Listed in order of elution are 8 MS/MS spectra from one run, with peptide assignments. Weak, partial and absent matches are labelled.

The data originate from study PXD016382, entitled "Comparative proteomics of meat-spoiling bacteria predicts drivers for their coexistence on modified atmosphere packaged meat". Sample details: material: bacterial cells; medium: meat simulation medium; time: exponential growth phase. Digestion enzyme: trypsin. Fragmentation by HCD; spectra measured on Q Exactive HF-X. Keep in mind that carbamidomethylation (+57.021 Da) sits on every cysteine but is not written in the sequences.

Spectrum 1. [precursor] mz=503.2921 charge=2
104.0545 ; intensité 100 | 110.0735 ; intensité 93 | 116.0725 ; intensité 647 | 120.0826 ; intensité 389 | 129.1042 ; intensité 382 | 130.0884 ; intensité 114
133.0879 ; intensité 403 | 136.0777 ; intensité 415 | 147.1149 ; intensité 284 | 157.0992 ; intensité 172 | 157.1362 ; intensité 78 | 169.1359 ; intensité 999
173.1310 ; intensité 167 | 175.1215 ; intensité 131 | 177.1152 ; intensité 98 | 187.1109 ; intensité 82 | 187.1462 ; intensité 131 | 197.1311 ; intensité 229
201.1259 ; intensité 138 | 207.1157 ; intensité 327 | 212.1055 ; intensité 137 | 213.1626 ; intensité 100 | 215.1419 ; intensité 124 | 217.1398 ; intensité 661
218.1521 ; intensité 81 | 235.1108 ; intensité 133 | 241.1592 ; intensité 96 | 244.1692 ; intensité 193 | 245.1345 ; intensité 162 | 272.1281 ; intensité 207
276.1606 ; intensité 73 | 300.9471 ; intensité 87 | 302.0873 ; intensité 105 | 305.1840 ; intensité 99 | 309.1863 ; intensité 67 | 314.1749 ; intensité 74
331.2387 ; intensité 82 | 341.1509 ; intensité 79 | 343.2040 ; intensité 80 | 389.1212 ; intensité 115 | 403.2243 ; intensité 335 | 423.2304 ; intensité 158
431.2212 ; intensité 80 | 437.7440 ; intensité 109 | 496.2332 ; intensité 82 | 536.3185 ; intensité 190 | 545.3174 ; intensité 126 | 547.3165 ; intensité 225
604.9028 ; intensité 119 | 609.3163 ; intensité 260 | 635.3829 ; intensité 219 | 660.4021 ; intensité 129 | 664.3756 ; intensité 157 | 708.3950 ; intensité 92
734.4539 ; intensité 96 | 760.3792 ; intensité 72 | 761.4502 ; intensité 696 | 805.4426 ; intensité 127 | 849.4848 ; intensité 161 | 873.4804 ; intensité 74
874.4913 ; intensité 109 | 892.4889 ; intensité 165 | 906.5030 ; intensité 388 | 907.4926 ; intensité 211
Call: VGDVVLFEK
Probability: 99%
Measured neutral mass: 1004.570 Da
Ion assignments: 147.1149 (y1); 276.1606 (y2); 423.2304 (y3); 536.3185 (y4); 635.3829 (y5); 734.4539 (y6); 849.4848 (y7); 906.5030 (y8); 157.0992 (b2); 272.1281 (b3); 130.0884 (y1-NH3); 129.1042 (a2); 314.1749 (int(DVV)); 120.0826 (imm F)

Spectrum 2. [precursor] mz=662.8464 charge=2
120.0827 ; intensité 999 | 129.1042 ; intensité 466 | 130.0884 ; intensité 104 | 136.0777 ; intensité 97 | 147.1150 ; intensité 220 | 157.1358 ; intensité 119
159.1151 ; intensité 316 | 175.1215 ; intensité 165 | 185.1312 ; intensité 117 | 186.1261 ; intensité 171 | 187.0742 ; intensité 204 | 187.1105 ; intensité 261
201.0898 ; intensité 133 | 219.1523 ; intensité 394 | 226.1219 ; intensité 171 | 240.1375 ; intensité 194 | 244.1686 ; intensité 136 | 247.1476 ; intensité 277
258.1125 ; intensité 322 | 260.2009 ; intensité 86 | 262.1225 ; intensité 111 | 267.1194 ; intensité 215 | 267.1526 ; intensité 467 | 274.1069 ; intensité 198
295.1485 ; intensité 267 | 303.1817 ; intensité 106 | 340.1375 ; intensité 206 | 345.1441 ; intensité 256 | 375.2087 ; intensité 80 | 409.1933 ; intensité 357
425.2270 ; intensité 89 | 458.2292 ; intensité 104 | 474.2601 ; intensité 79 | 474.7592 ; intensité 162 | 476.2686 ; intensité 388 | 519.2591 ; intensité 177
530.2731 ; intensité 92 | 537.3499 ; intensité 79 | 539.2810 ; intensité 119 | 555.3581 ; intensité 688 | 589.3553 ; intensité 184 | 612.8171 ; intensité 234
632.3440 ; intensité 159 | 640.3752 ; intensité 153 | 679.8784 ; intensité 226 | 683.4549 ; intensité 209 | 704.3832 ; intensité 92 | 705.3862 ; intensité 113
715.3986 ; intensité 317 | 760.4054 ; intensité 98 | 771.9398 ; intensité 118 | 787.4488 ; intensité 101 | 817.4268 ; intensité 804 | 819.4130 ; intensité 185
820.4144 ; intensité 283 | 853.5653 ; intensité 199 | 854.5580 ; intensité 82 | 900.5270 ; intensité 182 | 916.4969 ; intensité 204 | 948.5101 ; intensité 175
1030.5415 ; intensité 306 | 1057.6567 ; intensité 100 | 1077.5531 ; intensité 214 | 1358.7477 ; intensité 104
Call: FFNVGQLSEQR
Probability: 99%
Measured neutral mass: 1323.678 Da
Ion assignments: 175.1215 (y1); 303.1817 (y2); 519.2591 (y4); 632.3440 (y5); 760.4054 (y6); 817.4268 (y7); 916.4969 (y8); 1030.5415 (y9); 295.1485 (b2); 409.1933 (b3); 267.1526 (a2); 345.1441 (int(SEQ)); 458.2292 (int(QLSE)); 120.0827 (imm F)
Likely also present: VSGEALAGEDGFGIKPPTIK, charge 3, m/z 662.70; its peaks: 147.1150 (y1); 187.1105 (b2); 260.2009 (y2); 555.3581 (y5); 683.4549 (y6); 853.5653 (y8); 1057.6567 (y10); 1358.7477 (y13)

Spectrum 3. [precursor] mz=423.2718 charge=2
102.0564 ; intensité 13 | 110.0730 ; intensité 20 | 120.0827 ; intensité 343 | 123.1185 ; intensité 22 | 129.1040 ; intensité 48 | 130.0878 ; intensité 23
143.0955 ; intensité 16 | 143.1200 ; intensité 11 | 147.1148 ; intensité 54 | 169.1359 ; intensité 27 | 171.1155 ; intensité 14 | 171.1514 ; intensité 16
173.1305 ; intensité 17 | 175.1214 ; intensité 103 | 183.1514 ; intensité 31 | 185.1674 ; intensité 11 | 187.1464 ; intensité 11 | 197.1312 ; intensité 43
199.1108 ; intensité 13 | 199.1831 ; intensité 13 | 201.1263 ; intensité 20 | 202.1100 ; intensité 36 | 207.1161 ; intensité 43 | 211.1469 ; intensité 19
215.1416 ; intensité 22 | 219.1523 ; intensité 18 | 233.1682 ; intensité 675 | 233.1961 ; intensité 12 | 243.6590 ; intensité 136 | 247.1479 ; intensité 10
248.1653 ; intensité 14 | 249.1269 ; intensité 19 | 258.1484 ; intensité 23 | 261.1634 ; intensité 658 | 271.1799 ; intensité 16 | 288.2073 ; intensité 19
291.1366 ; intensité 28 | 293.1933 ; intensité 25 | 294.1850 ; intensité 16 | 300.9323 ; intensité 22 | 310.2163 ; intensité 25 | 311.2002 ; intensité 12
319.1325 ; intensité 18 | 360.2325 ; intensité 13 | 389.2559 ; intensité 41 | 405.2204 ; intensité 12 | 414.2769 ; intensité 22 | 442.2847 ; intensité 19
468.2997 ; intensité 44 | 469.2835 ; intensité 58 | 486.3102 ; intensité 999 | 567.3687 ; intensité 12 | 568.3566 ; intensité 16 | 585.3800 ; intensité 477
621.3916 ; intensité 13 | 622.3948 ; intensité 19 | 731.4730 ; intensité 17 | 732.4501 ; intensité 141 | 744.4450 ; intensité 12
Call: LFVPTLR
Probability: 99%
Measured neutral mass: 844.529 Da
Ion assignments: 175.1214 (y1); 288.2073 (y2); 389.2559 (y3); 486.3102 (y4); 243.6590 (y4²⁺); 585.3800 (y5); 293.1933 (y5²⁺); 732.4501 (y6); 261.1634 (b2); 360.2325 (b3); 271.1799 (y2-NH3); 468.2997 (y4-H2O); 469.2835 (y4-NH3); 567.3687 (y5-H2O); 568.3566 (y5-NH3); 233.1682 (a2); 169.1359 (int(VP-CO)); 171.1155 (int(PT-CO)); 187.1464 (int(TL-CO)); 197.1312 (int(VP)); 199.1108 (int(PT)); 215.1416 (int(TL)); 219.1523 (int(FV-CO)); 247.1479 (int(FV)); 120.0827 (imm F)

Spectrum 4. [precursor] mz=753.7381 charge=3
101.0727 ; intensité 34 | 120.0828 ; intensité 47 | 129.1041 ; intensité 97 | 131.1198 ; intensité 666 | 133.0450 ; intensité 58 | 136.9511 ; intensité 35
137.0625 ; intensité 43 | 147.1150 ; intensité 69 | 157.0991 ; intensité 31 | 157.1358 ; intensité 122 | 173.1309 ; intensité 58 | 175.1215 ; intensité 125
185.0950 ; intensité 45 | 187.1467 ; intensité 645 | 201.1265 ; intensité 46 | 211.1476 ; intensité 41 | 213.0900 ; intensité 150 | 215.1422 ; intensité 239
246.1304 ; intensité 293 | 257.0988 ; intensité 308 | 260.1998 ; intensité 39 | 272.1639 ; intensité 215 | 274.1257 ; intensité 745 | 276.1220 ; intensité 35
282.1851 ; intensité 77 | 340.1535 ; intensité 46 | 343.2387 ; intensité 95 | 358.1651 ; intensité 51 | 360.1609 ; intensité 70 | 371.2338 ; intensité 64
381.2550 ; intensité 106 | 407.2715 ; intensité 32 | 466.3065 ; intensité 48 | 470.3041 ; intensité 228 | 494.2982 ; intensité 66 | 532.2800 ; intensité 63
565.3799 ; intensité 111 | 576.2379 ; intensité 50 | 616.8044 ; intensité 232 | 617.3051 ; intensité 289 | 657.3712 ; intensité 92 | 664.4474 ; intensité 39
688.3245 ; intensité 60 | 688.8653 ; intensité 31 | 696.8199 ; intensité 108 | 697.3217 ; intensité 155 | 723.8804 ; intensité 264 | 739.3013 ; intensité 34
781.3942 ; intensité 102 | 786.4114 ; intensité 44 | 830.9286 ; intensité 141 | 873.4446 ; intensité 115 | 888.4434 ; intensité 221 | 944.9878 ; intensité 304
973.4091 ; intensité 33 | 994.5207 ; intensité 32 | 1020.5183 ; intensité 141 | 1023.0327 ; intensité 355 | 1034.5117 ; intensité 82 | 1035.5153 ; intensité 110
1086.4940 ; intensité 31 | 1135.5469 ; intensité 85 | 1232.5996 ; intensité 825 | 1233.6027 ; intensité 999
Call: TIGVLDVDAPITNRFDEIDR
Probability: 90%
Measured neutral mass: 2258.192 Da
Ion assignments: 175.1215 (y1); 532.2800 (y4); 723.8804 (y12²⁺); 781.3942 (y13²⁺); 830.9286 (y14²⁺); 888.4434 (y15²⁺); 944.9878 (y16²⁺); 994.5207 (y17²⁺); 1023.0327 (y18²⁺); 215.1422 (b2); 272.1639 (b3); 371.2338 (b4); 466.3065 (b5-H2O); 187.1467 (a2); 343.2387 (a4); 282.1851 (int(API)); 340.1535 (int(DEI-H2O)); 358.1651 (int(DEI)); 120.0828 (imm F)
Likely also present: ICPDFSEYSFLK, charge 2, m/z 753.36; its peaks: 147.1150 (y1); 260.1998 (y2); 274.1257 (b2); 407.2715 (y3); 657.3712 (y5); 786.4114 (y6); 873.4446 (y7); 1020.5183 (y8); 1135.5469 (y9); 1232.5996 (y10)

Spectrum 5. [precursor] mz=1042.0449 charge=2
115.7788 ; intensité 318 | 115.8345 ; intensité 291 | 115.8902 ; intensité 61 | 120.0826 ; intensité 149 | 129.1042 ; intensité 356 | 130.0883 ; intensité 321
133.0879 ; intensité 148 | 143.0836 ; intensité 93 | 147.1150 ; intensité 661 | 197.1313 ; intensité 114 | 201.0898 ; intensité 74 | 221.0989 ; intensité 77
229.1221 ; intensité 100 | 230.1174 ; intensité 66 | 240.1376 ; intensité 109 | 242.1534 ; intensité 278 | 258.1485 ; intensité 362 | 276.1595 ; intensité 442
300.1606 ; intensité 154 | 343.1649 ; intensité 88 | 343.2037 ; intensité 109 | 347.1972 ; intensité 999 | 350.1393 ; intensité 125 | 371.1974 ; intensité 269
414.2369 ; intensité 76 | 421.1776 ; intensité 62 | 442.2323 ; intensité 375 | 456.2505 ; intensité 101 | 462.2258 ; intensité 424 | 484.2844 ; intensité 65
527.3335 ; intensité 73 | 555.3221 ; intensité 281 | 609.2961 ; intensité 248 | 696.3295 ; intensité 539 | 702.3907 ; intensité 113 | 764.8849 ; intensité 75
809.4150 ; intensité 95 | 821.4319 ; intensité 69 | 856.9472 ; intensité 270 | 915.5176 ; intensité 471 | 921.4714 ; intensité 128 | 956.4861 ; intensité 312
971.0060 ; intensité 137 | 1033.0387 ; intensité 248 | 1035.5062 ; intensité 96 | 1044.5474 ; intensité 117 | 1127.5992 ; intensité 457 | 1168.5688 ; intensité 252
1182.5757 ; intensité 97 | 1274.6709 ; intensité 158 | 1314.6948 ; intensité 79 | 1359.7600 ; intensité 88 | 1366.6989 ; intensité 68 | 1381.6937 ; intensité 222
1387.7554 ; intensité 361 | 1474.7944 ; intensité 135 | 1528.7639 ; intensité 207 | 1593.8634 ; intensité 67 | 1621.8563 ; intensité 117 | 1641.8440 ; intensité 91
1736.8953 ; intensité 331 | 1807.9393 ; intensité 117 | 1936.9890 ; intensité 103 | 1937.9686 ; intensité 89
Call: AAVEALFGRPDFISFDAEK
Probability: 99%
Measured neutral mass: 2082.075 Da
Ion assignments: 147.1150 (y1); 276.1595 (y2); 347.1972 (y3); 462.2258 (y4); 609.2961 (y5); 696.3295 (y6); 809.4150 (y7); 956.4861 (y8); 1168.5688 (y10); 1381.6937 (y12); 1528.7639 (y13); 764.8849 (y13²⁺); 1641.8440 (y14); 821.4319 (y14²⁺); 856.9472 (y15²⁺); 921.4714 (y16²⁺); 971.0060 (y17²⁺); 143.0836 (b2); 242.1534 (b3); 371.1974 (b4); 442.2323 (b5); 555.3221 (b6); 702.3907 (b7); 915.5176 (b9); 1127.5992 (b11); 1274.6709 (b12); 1387.7554 (b13); 1474.7944 (b14); 1621.8563 (b15); 1736.8953 (b16); 1807.9393 (b17); 129.1042 (y1-H2O); 130.0883 (y1-NH3); 258.1485 (y2-H2O); 343.2037 (a4); 1359.7600 (a13); 1593.8634 (a15); 1033.0387 (precursor-H2O²⁺); 201.0898 (int(EA)); 229.1221 (int(VE)); 300.1606 (int(AVE)); 350.1393 (int(SFD)); 421.1776 (int(SFDA)); 120.0826 (imm F)

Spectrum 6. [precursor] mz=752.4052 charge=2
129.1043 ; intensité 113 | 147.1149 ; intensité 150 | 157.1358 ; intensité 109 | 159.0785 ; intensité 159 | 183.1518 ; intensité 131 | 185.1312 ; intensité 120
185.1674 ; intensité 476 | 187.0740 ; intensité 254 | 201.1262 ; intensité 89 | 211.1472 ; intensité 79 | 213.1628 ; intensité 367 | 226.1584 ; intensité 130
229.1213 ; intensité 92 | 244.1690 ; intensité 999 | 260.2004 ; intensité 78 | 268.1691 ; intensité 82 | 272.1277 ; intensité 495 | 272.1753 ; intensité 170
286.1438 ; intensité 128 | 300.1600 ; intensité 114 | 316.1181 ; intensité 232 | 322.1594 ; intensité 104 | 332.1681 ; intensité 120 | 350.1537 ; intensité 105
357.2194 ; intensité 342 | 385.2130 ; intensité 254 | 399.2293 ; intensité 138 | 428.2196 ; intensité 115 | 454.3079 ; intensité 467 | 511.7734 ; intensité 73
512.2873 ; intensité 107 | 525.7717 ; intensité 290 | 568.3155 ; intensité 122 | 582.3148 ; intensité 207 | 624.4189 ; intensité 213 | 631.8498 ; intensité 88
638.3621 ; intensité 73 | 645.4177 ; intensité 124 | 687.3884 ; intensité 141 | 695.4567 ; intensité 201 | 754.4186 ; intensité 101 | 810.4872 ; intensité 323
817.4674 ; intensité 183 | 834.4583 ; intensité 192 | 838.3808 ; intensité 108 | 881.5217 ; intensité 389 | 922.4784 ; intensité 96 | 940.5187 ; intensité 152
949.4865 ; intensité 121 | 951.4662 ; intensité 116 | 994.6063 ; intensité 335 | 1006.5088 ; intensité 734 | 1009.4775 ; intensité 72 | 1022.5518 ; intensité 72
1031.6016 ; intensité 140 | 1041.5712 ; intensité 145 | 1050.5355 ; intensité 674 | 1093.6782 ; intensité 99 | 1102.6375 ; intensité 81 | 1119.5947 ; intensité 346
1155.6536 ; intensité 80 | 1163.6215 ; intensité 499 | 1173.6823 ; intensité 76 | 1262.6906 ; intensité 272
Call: VGDIIGDFGALEAAR
Probability: 90%
Measured neutral mass: 1502.796 Da
Ion assignments: 687.3884 (y7); 834.4583 (y8); 949.4865 (y9); 1006.5088 (y10); 1119.5947 (y11); 272.1277 (b3); 385.2130 (b4); 129.1043 (a2); 357.2194 (a4)

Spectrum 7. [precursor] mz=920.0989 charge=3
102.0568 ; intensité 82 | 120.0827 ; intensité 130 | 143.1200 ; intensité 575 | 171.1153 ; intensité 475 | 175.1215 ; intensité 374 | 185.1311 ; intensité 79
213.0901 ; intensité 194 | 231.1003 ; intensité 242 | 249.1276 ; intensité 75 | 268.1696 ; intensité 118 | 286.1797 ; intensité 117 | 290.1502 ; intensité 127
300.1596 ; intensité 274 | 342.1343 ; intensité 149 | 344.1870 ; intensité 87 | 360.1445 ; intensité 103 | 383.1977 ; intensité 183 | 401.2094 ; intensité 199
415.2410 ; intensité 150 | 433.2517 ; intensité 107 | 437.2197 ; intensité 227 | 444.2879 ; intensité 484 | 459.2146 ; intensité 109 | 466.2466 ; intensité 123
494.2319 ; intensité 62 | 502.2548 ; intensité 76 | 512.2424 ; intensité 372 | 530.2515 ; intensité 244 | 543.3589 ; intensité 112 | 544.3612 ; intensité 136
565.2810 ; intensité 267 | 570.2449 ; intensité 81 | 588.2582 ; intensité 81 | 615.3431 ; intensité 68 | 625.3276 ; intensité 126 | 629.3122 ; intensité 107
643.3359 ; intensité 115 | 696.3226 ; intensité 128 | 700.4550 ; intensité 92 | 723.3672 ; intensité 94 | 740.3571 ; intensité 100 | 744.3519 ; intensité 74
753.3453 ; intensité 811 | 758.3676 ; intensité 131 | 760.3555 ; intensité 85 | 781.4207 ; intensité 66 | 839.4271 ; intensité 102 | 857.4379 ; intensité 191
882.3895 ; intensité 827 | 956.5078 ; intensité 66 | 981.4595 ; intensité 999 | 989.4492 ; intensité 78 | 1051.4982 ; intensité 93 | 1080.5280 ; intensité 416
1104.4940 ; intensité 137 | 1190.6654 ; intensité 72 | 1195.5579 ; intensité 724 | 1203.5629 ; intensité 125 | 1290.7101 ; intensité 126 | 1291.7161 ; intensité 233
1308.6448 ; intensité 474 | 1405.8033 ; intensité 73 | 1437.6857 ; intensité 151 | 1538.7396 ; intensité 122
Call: HLCLAQCPAFEEVVDTQMYGFSR
Probability: 90%
Measured neutral mass: 2757.275 Da
Ion assignments: 175.1215 (y1); 466.2466 (y4); 629.3122 (y5); 760.3555 (y6); 1104.4940 (y9); 1203.5629 (y10); 723.3672 (b6); 1051.4982 (b9); 102.0568 (imm E); 120.0827 (imm F)
Likely also present: GIETELDVVEGMQFDR, charge 2, m/z 919.45; its peaks: 171.1153 (b2); 290.1502 (y2); 300.1596 (b3); 401.2094 (b4); 437.2197 (y3); 530.2515 (b5); 565.2810 (y4); 643.3359 (b6); 696.3226 (y5); 753.3453 (y6); 758.3676 (b7); 857.4379 (b8); 882.3895 (y7); 956.5078 (b9); 981.4595 (y8); 1080.5280 (y9); 1195.5579 (y10); 1308.6448 (y11); 1437.6857 (y12); 1538.7396 (y13)

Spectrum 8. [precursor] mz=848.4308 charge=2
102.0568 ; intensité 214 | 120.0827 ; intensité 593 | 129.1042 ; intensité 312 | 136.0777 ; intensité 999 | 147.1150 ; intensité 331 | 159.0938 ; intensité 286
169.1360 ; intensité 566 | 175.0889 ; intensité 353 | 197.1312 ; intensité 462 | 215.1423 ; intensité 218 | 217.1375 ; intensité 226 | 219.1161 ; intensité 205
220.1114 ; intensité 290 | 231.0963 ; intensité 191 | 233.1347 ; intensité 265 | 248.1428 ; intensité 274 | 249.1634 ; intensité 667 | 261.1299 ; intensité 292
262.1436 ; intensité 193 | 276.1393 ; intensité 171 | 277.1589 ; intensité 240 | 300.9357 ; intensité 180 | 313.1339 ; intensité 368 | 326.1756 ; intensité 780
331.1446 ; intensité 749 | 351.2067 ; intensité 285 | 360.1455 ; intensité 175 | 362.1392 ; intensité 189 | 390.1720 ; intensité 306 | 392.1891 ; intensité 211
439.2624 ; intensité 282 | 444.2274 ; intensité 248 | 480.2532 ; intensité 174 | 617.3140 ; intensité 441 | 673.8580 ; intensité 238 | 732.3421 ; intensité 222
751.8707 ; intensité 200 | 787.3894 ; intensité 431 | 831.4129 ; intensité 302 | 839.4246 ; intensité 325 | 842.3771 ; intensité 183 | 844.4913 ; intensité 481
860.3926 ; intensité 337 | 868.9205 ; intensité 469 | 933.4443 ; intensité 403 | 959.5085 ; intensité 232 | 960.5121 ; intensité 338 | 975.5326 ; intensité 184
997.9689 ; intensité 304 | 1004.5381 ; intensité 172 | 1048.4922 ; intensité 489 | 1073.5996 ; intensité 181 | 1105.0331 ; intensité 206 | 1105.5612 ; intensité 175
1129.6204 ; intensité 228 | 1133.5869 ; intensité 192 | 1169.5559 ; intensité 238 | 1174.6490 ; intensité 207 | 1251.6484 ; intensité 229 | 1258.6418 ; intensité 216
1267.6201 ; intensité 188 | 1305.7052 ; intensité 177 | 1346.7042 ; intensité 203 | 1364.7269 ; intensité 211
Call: QFTWEMTHFLLDK
Probability: 60%
Measured neutral mass: 1694.847 Da
Ion assignments: 147.1150 (y1); 262.1436 (y2); 1004.5381 (y8); 1133.5869 (y9); 276.1393 (b2); 129.1042 (y1-H2O); 248.1428 (a2); 839.4246 (precursor-H2O²⁺); 102.0568 (imm E); 120.0827 (imm F); 159.0938 (imm W)
Likely also present: M[Oxidation]LEMTIEELDLSVR, charge 2, m/z 847.93; its peaks: 261.1299 (b2); 390.1720 (b3); 960.5121 (y8); 1073.5996 (y9); 1174.6490 (y10)